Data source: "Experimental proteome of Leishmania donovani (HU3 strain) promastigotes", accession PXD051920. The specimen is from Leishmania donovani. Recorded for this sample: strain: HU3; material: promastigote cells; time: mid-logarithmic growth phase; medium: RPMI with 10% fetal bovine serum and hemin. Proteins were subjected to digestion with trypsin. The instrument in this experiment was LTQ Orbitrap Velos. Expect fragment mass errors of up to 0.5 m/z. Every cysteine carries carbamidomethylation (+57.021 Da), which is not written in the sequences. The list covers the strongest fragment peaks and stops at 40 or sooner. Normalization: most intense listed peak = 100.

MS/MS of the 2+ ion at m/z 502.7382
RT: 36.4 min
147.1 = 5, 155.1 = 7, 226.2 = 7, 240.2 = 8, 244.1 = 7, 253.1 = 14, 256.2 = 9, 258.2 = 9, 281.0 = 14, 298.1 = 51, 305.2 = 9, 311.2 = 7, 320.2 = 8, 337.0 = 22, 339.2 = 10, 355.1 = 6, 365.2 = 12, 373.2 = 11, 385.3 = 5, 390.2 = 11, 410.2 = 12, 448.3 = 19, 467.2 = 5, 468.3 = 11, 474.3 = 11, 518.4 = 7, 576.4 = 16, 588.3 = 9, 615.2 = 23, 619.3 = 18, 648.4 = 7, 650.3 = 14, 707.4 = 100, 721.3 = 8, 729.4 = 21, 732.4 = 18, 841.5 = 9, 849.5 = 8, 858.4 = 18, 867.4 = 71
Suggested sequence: HCGFLNEK
Confidence: almost certain
Modified residues: only the fixed ones
Chemical formula: C43H65N13O13S
Monoisotopic mass: 1003.4546 Da
Share of listed intensity explained: 61%
Backbone bonds with an ion: 6 of 7
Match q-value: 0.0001
Order taken from the database: F4-L5
Peak labels: 147.1 y1 | 258.2 y2-H2O | 281.0 b2-NH3 | 298.1 b2 | 337.0 b3-H2O | 355.1 b3 | 365.2 b6++ | 373.2 y3-NH3 | 390.2 y3 | 615.2 b5 | 650.3 y5 | 707.4 y6 | 729.4 b6 | 858.4 b7 | 867.4 y7